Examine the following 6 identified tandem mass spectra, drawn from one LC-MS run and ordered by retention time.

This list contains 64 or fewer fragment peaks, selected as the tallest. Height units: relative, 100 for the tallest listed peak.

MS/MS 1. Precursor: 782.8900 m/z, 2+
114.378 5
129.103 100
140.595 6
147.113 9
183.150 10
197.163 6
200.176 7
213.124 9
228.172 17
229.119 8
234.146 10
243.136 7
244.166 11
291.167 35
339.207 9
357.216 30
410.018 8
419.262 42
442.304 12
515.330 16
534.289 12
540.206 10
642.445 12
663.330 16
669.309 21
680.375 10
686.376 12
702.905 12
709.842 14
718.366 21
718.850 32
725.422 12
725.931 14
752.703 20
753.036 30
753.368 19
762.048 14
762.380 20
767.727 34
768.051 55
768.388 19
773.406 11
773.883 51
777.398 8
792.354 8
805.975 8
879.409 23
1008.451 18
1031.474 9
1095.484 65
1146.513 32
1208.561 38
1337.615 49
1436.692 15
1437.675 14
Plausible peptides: {"KVELSESEEDKGSK": 0.99}
Ions assigned: y1-H2O+ = 129.103; y1+ = 147.113; a2+ = 200.176; b2+ = 228.172; VE internal = 229.119; y2+ = 234.146; EL internal = 243.136; y3+ = 291.167; b3-H2O+ = 339.207; b3+ = 357.216; y4+ = 419.262; y5+ = 534.289; y6+ = 663.330; y12++ = 669.309; b6+ = 686.376; b13++ = 709.842; y13++ = 718.850; b7+ = 773.406; p-H2O++ = 773.883; y8+ = 879.409; y9+ = 1008.451; b9+ = 1031.474; y10+ = 1095.484; b10+ = 1146.513; y11+ = 1208.561; y12+ = 1337.615; y13+ = 1436.692

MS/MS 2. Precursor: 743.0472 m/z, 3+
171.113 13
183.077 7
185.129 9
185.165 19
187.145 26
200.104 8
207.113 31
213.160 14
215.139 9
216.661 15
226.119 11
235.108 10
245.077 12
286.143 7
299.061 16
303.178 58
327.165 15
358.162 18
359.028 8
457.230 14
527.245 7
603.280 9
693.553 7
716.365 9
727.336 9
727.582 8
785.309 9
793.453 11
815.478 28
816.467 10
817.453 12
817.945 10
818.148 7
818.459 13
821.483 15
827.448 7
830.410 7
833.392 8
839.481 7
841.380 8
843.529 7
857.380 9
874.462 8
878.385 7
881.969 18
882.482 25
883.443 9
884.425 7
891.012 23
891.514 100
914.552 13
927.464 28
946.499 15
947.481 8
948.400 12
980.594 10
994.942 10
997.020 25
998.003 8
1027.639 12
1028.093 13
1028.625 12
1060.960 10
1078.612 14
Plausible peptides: {"AYTEEDLDLVEKGFSNLRK": 0.90}
Ions assigned: a2+ = 207.113; b2+ = 235.108; y14++ = 817.453; y15++ = 881.969; y16++ = 946.499; y17++ = 997.020; y9+ = 1078.612

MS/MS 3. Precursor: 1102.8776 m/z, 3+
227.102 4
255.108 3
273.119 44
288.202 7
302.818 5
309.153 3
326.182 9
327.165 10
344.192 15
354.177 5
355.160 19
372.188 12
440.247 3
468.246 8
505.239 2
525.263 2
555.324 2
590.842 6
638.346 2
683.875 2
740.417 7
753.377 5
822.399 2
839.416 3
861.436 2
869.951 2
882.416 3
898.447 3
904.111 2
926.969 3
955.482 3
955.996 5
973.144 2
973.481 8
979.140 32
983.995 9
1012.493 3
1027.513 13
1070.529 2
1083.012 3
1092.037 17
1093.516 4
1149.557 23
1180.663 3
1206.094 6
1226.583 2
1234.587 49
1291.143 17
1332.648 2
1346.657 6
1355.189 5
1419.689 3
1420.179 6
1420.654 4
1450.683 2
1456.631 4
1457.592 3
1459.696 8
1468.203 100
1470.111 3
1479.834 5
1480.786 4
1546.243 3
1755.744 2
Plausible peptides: {"TNGVPEQIGLDESGGGGGSDLGEAPTRIAPGELR": 0.99}
Ions assigned: PE internal = 227.102; b3-H2O+ = 255.108; b3+ = 273.119; y2+ = 288.202; a4+ = 344.192; b4-H2O+ = 354.177; b4-NH3+ = 355.160; b4+ = 372.188; PEQI internal = 468.246; PEQIG internal = 525.263; y10++ = 555.324; y11++ = 590.842; PEQIGL internal = 638.346; y13++ = 683.875; y14++ = 740.417; b8-NH3+ = 822.399; b8+ = 839.416; y17-NH3++ = 861.436; y17++ = 869.951; y19++ = 926.969; y20++ = 955.482; y21++ = 983.995; y22++ = 1027.513; y23-H2O++ = 1083.012; y23++ = 1092.037; y24++ = 1149.557; y11+ = 1180.663; y25++ = 1206.094; y26++ = 1234.587; y27++ = 1291.143; y28-NH3++ = 1346.657; y28++ = 1355.189; y29++ = 1419.689; y29++ iso1 = 1420.179; y30-NH3++ = 1459.696; y30++ = 1468.203; y14+ = 1479.834; y32++ = 1546.243

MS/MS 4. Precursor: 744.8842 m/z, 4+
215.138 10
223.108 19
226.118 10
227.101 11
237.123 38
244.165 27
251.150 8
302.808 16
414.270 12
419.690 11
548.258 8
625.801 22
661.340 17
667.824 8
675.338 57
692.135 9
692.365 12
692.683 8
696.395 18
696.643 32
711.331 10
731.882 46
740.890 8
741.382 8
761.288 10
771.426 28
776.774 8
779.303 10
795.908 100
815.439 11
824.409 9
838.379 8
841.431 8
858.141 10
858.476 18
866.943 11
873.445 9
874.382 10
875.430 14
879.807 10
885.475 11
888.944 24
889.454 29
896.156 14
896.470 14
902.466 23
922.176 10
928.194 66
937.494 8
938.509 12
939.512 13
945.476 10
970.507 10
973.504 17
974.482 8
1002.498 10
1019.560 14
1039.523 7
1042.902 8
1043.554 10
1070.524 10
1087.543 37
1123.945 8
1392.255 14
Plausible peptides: {"ATGLHFRHTDNVIQWLNAMDEIGLPK": 0.90}
Ions assigned: y2+ = 244.165; LH internal = 251.150; y4+ = 414.270; b11++ = 625.801; b12++ = 675.338; b18+++ = 692.365; b13++ = 731.882; y7+ = 771.426; b14++ = 795.908; b15++ = 888.944; y8+ = 902.466; b16++ = 945.476; y9+ = 973.504; b17++ = 1002.498; y10-NH3+ = 1070.524; y10+ = 1087.543

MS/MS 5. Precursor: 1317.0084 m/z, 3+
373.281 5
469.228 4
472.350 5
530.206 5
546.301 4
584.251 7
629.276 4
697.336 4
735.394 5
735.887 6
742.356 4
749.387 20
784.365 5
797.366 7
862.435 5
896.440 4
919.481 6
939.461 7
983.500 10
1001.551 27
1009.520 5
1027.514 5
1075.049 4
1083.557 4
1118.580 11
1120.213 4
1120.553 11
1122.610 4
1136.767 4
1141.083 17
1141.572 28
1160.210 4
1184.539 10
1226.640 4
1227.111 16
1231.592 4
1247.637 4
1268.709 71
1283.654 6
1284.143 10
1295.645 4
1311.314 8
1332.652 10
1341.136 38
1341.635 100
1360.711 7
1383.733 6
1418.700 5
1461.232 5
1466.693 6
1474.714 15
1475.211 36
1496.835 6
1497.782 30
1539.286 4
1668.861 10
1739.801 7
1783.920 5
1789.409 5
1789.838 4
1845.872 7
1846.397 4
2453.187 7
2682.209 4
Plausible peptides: {"RFLELSKEDELHPELESLDGDLDPGLPSTEDVILK": 0.90}
Ions assigned: y3+ = 373.281; PELE internal = 469.228; y4+ = 472.350; PSTED internal = 530.206; b4+ = 546.301; PSTEDV internal = 629.276; b12++ = 749.387; b14++ = 862.435; b16++ = 983.500; y9+ = 1001.551; b18-NH3++ = 1075.049; b18++ = 1083.557; b9+ = 1118.580; b19++ = 1141.083; y23++ = 1226.640; b21++ = 1227.111; b10+ = 1247.637; y12+ = 1268.709; b22++ = 1283.654; p-NH3+++ = 1311.314; b23-NH3++ = 1332.652; b23++ = 1341.136; b23++ iso1 = 1341.635; b11+ = 1360.711; y13+ = 1383.733; b26++ = 1474.714; b26++ iso1 = 1475.211; y14+ = 1496.835; b12+ = 1497.782; y16+ = 1668.861; y17+ = 1783.920; b21+ = 2453.187

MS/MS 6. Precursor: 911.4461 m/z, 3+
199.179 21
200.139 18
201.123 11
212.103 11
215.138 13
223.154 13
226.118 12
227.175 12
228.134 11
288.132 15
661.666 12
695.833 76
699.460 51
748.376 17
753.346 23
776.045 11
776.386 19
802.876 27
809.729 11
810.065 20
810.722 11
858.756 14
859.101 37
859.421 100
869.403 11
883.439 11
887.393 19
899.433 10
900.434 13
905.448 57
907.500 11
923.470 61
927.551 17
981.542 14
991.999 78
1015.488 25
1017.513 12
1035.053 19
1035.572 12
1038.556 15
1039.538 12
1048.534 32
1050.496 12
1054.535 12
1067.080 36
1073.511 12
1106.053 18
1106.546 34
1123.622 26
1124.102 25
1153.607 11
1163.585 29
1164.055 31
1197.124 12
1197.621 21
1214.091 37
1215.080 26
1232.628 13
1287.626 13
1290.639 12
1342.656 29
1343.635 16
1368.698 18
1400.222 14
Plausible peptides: {"GTFTDDLHKLVDNWARDAMNLSGR": 0.99}
Ions assigned: NL-CO internal = 200.139; LS internal = 201.123; NL internal = 228.134; b3-H2O+ = 288.132; y12++ = 695.833; y7+ = 748.376; y13++ = 753.346; y14++ = 802.876; y21+++ = 809.729; y21+++ iso1 = 810.065; y22+++ = 858.756; y15++ = 859.421; b8+ = 887.393; p-H2O+++ = 905.448; y16++ = 923.470; y17++ = 991.999; b9+ = 1015.488; y18-H2O++ = 1039.538; y18++ = 1048.534; y10-NH3+ = 1073.511; y19++ = 1106.053; y19++ iso1 = 1106.546; y21++ = 1214.091; y22++ = 1287.626; b12+ = 1342.656

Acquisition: Organism(s): Mus musculus. Recorded for this sample: strain: NRAS-mutated mouse melanoma cells; material: cultured melanoma cells; medium: HAM F-12 with 10% fetal bovine serum; extract: anti-ARAF immunoprecipitation, on-bead tryptic digest. The protease here was trypsin. Note that the data were acquired on Q Exactive HF-X with HCD fragmentation.